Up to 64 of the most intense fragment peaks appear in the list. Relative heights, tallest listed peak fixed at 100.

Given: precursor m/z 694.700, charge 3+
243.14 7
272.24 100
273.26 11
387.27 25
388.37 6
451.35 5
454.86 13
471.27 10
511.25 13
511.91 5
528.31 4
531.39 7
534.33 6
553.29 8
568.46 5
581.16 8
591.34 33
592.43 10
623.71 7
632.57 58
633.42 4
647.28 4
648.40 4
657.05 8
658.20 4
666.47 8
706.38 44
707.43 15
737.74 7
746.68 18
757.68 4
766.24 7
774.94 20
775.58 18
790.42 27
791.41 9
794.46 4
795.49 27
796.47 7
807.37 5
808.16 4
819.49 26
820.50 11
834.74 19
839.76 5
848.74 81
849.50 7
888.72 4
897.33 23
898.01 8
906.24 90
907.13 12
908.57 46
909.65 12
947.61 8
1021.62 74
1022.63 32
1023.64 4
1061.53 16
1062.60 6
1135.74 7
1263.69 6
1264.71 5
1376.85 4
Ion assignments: 272.24 [y2 +PR] | 387.27 [y3 +D] | 534.33 [y4 +F] | 591.34 [y5 +G] | 706.38 [y6 +D] | 819.49 [y7 +L] | 947.61 [y8 +Q] | 1061.53 [y9 +N] | 531.39 [y9 2+] | 553.29 [b2 +[+304.2054]-TM[+15.9949]] | 666.47 [b3 +L] | 795.49 [b4 +E] | 908.57 [b5 +L] | 454.86 [b5 2+] | 1021.62 [b6 +I] | 1135.74 [b7 +N] | 568.46 [b7 2+] | 1263.69 [b8 +Q] | 632.57 [b8 2+] | 1376.85 [b9 +L] | 746.68 [b10 2+ +D] | 774.94 [b11 2+ +G] | 848.74 [b12 2+ +F] | 906.24 [b13 2+ +D] | 648.40 [b3-H2O] | 388.37 [y3 iso1] | 592.43 [y5 iso1] | 707.43 [y6 iso1] | 796.47 [b4 iso1] | 820.50 [y7 iso1] | 909.65 [b5 iso1] | 1022.63 [b6 iso1] | 1062.60 [y9 iso1] | 1264.71 [b8 iso1]
Candidates:
#1 [+304.2054]-TM[+15.9949]LELINQLDGFDPR | 0.99
Mods: an iTRAQ 8-plex tag on the N-terminus and oxidation on M2; Elemental formula: C84[13C]7H148N23[15N]O29S; Calculated monoisotopic mass: 2081.0770 Da; Explained intensity: 77%; Bonds covered: 12 of 14; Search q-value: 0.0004; Protein match: 26S proteasome regulatory subunit 7 (Psmc2, Q63347); Position in protein: 298-312; Order not fixed by the main ion series: T1-M2, P14-R15

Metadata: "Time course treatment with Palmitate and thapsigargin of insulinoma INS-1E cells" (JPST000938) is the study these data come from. The biological source of the sample is Rattus rattus. Sample details: material: INS-1E insulinoma cells; strain: INS-1E. Enzymatic digestion was performed using trypsin. These are CID spectra acquired on LTQ Orbitrap Velos. The fragment scans are low resolution (about ±0.5 m/z).